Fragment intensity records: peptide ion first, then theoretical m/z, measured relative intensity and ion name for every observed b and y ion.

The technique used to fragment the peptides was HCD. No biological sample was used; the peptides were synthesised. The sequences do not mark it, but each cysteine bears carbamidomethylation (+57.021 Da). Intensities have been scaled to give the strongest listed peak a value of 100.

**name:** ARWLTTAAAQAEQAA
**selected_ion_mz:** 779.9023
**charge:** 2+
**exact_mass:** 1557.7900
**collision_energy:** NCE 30
> 161.09|18 = y2
> 228.15|10 = b2
> 289.15|26 = y3
> 400.72|8 = b7(2+)
> 414.22|7 = b3
> 418.19|4 = y4
> 436.24|50 = b8(2+)
> 471.76|44 = b9(2+)
> 489.23|7 = y5
> 527.31|31 = b4
> 535.79|38 = b10(2+)
> 571.31|56 = b11(2+)
> 617.29|10 = y6
> 628.36|20 = b5
> 635.83|16 = b12(2+)
> 699.86|10 = b13(2+)
> 729.40|19 = b6
> 735.38|51 = b14(2+)
> 744.38|7 = y14(2+)
> 800.44|52 = b7
> 830.40|3 = y9
> 871.48|100 = b8
> 942.52|84 = b9
> 1070.57|98 = b10
> 1141.61|60 = b11
> 1270.65|86 = b12
> 1398.71|10 = b13

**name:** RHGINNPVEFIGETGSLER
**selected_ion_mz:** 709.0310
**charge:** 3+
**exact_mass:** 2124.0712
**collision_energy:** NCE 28
> 175.12|5 = y1
> 294.17|2 = b2
> 304.16|2 = y2
> 346.68|26 = b6(2+)
> 395.21|25 = b7(2+)
> 417.25|1 = y3
> 444.74|19 = b8(2+)
> 464.27|2 = b4
> 481.25|2 = y9(2+)
> 504.28|3 = y4
> 509.26|72 = b9(2+)
> 554.79|1 = y10(2+)
> 561.30|16 = y5
> 578.32|3 = b5
> 582.80|50 = b10(2+)
> 639.34|13 = b11(2+)
> 662.35|19 = y6
> 667.85|7 = b12(2+)
> 692.36|33 = b6
> 732.37|5 = b13(2+)
> 774.39|2 = y14(2+)
> 782.90|2 = b14(2+)
> 791.39|15 = y7
> 831.41|2 = y15(2+)
> 848.41|100 = y8
> 888.48|10 = b8
> 961.49|20 = y9
> 1017.52|18 = b9
> 1108.56|20 = y10
> 1164.59|13 = b10
> 1237.61|29 = y11
> 1334.70|1 = b12
> 1336.67|1 = y12

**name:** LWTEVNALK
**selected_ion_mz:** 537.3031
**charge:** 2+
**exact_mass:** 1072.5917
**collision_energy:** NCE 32
> 147.11|6 = y1
> 260.20|5 = y2
> 300.17|31 = b2
> 331.23|6 = y3
> 401.22|2 = b3
> 445.28|11 = y4
> 480.76|2 = y8(2+)
> 544.35|16 = y5
> 673.39|15 = y6
> 774.44|100 = y7
> 814.41|1 = b7
> 960.51|12 = y8

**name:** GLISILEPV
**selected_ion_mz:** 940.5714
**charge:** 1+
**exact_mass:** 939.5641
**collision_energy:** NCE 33
> 118.09|10 = y1
> 171.11|22 = b2
> 215.14|100 = y2
> 284.20|49 = b3
> 344.18|4 = y3
> 371.23|73 = b4
> 484.31|35 = b5
> 597.40|8 = b6
> 726.44|6 = b7

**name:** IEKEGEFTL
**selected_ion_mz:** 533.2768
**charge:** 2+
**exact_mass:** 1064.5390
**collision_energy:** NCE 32
> 132.10|100 = y1
> 233.15|96 = y2
> 243.13|51 = b2
> 467.73|10 = b8(2+)
> 500.27|11 = b4
> 557.29|8 = b5
> 686.34|37 = b6
> 823.42|100 = y7
> 833.40|46 = b7
> 934.45|48 = b8
> 952.46|68 = y8

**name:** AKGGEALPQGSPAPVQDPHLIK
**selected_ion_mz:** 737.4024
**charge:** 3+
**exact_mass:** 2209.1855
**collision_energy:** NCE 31
> 147.11|11 = y1
> 200.14|6 = b2
> 257.16|2 = b3
> 260.20|8 = y2
> 304.20|2 = y5(2+)
> 362.70|1 = b8(2+)
> 373.28|8 = y3
> 425.74|2 = y7(2+)
> 426.73|4 = b9(2+)
> 443.22|6 = b5
> 455.24|14 = b10(2+)
> 475.28|2 = y8(2+)
> 498.76|8 = b11(2+)
> 510.34|5 = y4
> 514.26|10 = b6
> 523.80|68 = y9(2+)
> 547.29|3 = b12(2+)
> 559.32|6 = y10(2+)
> 582.80|3 = b13(2+)
> 607.39|100 = y5
> 607.85|15 = y11(2+)
> 627.35|77 = b7
> 722.42|13 = y6
> 724.40|7 = b8
> 792.43|12 = y15(2+)
> 850.48|27 = y7
> 852.46|12 = b9
> 909.48|12 = b10
> 919.46|2 = b19(2+)
> 949.55|15 = y8
> 996.51|38 = b11
> 1006.03|2 = y20(2+)
> 1032.55|1 = b21(2+)
> 1046.60|95 = y9
> 1117.64|12 = y10
> 1164.60|18 = b13
> 1214.69|34 = y11
> 1301.72|2 = y12
> 1358.74|6 = y13
> 1360.72|2 = b15
> 1583.85|1 = y15

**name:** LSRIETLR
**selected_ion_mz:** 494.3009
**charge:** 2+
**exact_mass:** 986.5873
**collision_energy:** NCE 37
> 175.12|93 = y1
> 201.12|13 = b2
> 288.20|6 = y2
> 300.18|2 = b5(2+)
> 350.70|4 = b6(2+)
> 357.22|18 = b3
> 389.25|22 = y3
> 394.24|9 = y6(2+)
> 437.76|13 = y7(2+)
> 470.31|4 = b4
> 518.29|27 = y4
> 599.35|100 = b5
> 631.38|47 = y5
> 700.40|39 = b6
> 787.48|2 = y6
> 813.48|22 = b7

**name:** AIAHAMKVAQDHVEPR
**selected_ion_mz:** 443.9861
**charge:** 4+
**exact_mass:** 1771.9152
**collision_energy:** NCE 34
> 175.12|16 = y1
> 185.13|19 = b2
> 256.17|2 = b3
> 272.17|100 = y2
> 319.17|15 = y5(2+)
> 376.69|5 = y6(2+)
> 393.22|7 = b4
> 401.21|17 = y3
> 440.72|4 = y7(2+)
> 460.91|2 = y12(3+)
> 464.26|9 = b5
> 476.24|27 = y8(2+)
> 500.28|29 = y4
> 506.59|47 = y13(3+)
> 525.77|14 = y9(2+)
> 530.27|34 = y14(3+)
> 567.97|5 = y15(3+)
> 589.82|22 = y10(2+)
> 595.30|5 = b6
> 637.34|34 = y5
> 655.34|14 = y11(2+)
> 690.86|29 = y12(2+)
> 752.37|16 = y6
> 880.43|10 = y7
> 951.46|24 = y8
> 1050.53|14 = y9
> 1178.63|2 = y10

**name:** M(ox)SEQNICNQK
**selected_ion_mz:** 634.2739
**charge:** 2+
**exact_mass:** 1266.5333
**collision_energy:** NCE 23
> 147.11|9 = y1
> 235.07|45 = b2
> 275.17|9 = y2
> 364.12|36 = b3
> 389.21|27 = y3
> 492.18|9 = b4
> 517.24|18 = y8(2+)
> 549.24|100 = y4
> 606.22|18 = b5
> 662.33|27 = y5
> 719.30|36 = b6
> 776.37|36 = y6
> 904.43|45 = y7
> 1033.47|36 = y8
> 1120.51|9 = y9
> 1121.44|9 = b9

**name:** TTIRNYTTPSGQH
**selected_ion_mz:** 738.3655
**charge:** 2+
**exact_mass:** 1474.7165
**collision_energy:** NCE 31
> 156.08|100 = y1
> 203.10|2 = b2
> 284.14|2 = y2
> 341.16|12 = y3
> 428.19|5 = y4
> 472.29|5 = b4
> 525.24|45 = y5
> 586.33|2 = b5
> 626.29|10 = y6
> 637.32|3 = y11(2+)
> 660.83|2 = b12(2+)
> 727.34|4 = y7
> 749.39|6 = b6
> 850.44|10 = b7
> 951.49|46 = b8
> 1004.44|4 = y9
> 1135.57|8 = b10
> 1160.54|3 = y10
> 1192.60|15 = b11
> 1320.65|42 = b12

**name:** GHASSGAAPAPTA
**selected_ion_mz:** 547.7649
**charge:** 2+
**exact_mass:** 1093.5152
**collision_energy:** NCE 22
> 191.10|1 = y2
> 195.09|1 = b2
> 266.12|1 = b3
> 288.16|100 = y3
> 359.19|3 = y4
> 368.67|5 = b9(2+)
> 404.19|6 = b10(2+)
> 452.72|12 = b11(2+)
> 456.25|38 = y5
> 503.24|20 = b12(2+)
> 527.28|7 = y6
> 568.25|10 = b7
> 639.28|54 = b8
> 736.34|3 = b9
> 807.37|93 = b10

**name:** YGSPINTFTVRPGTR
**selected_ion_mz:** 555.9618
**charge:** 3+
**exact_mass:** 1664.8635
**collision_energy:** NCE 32
> 175.12|3 = y1
> 221.09|28 = b2
> 308.12|9 = b3
> 393.73|2 = y7(2+)
> 430.24|7 = y4
> 467.27|6 = y8(2+)
> 517.79|13 = y9(2+)
> 574.81|79 = y10(2+)
> 631.35|42 = y11(2+)
> 679.88|100 = y12(2+)
> 723.40|27 = y13(2+)
> 751.91|61 = y14(2+)